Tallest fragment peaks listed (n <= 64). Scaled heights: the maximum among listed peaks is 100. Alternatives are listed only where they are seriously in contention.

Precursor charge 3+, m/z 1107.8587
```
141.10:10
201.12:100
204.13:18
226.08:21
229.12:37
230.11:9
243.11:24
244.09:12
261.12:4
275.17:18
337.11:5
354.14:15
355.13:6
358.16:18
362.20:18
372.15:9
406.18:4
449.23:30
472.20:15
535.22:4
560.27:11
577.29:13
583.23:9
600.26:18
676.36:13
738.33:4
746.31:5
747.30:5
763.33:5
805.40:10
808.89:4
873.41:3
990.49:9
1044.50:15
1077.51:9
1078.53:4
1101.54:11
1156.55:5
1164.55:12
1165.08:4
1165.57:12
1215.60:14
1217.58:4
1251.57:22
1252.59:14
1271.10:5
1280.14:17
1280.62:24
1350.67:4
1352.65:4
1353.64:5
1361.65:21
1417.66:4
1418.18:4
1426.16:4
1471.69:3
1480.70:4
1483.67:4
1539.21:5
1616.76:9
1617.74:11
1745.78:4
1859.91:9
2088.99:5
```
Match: none found
Observed mass: 3320.554 Da

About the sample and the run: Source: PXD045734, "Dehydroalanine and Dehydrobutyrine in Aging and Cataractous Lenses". This sample is of Homo sapiens origin. Experimental condition: material: lens fiber cells; extract: urea-insoluble fraction; lens region: cortex. Protein cleavage by trypsin. MS/MS on Q Exactive, fragmentation by HCD.